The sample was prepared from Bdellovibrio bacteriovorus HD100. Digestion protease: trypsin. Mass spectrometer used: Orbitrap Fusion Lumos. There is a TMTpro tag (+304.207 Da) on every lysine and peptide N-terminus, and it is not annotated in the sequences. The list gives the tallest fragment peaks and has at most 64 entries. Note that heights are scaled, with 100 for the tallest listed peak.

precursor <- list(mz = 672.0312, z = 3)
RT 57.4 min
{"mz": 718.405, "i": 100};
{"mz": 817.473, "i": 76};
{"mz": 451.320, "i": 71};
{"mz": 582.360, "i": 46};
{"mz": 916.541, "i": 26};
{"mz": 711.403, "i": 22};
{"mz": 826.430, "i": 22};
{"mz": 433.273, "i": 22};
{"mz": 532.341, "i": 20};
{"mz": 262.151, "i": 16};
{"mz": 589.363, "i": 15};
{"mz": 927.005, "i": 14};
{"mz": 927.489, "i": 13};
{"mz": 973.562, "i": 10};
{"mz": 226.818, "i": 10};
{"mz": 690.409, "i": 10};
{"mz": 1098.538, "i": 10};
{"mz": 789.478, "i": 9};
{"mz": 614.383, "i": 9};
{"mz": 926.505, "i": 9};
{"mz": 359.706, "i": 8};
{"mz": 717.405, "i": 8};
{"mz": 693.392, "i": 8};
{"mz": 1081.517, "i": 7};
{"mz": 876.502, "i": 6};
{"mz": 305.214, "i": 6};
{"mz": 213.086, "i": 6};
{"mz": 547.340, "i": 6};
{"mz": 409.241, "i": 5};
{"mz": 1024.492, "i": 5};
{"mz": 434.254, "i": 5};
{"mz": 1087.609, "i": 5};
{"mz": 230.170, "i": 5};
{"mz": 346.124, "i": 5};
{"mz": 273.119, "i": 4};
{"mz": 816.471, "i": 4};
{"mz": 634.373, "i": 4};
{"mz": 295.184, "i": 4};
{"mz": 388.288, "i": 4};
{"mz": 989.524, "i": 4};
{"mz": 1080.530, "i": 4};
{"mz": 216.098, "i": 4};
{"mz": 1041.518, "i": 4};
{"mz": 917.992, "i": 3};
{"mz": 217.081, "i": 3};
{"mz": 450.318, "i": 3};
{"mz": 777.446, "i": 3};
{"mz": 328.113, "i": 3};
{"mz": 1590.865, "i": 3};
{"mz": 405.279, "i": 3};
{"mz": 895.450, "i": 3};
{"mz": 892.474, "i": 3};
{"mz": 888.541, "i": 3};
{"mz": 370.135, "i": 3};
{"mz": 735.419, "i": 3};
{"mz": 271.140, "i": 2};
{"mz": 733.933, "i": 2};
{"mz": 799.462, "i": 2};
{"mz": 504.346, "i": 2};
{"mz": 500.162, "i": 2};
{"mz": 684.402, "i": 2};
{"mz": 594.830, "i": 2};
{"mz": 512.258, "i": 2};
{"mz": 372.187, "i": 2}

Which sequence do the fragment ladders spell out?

Precursor record: m/z 672.0312 | charge 3+ | neutral mass 2013.072 Da.

The y-ion series, read from the C-terminus, with a start of 19.018 (water plus a proton):
y1 451.320: +432.302 = K(+304.21)
y2 582.360: +131.040 = M
y3 711.403: +129.043 = E
y4 826.430: +115.027 = D
y6 1041.518: +215.088 = maybe N + T, or Q + S; order not shown
y7 1098.538: +57.020 = G
Going from the last y ion to the whole peptide (MH+): 915.54 = an open gap

The b ladder begins at 1.007 (a proton) and is read from the N-terminus:
b1 433.273: +432.266 = Q with the terminal +304.21
b2 532.341: +99.068 = V
b3 589.363: +57.022 = G
b4 718.405: +129.042 = E
b5 817.473: +99.068 = V
b6 916.541: +99.068 = V
b7 973.562: +57.021 = G
b8 1087.609: +114.047 = N

Between the cleavages of b 1087.609 and y 826.430, by the precursor mass: 101.05 = T

The matching peptide is QVGEVVGNTDEMK; 2013.070 Da is its calculated mass.

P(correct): 0.99
Matched peaks:
m/z 216.10: internal-NT
m/z 217.08: internal-TD
m/z 271.14: internal-VGN
m/z 273.12: internal-GNT
m/z 305.21: cleaved tag
m/z 328.11: internal-TDE-H2O
m/z 346.12: internal-TDE
m/z 372.19: internal-VGNT
m/z 405.28: a1+
m/z 433.27: b1+
m/z 451.32: y1+
m/z 504.35: a2+
m/z 512.26: y6-H2O++
m/z 532.34: b2+
m/z 582.36: y2+
m/z 589.36: b3+
m/z 690.41: a4+
m/z 693.39: y3-H2O+
m/z 711.40: y3+
m/z 718.41: b4+
m/z 789.48: a5+
m/z 799.46: b5-H2O+
m/z 817.47: b5+
m/z 826.43: y4+
m/z 888.54: a6+
m/z 916.54: b6+
m/z 973.56: b7+
m/z 1024.49: y6-NH3+
m/z 1041.52: y6+
m/z 1080.53: y7-H2O+
m/z 1081.52: y7-NH3+
m/z 1087.61: b8+
m/z 1098.54: y7+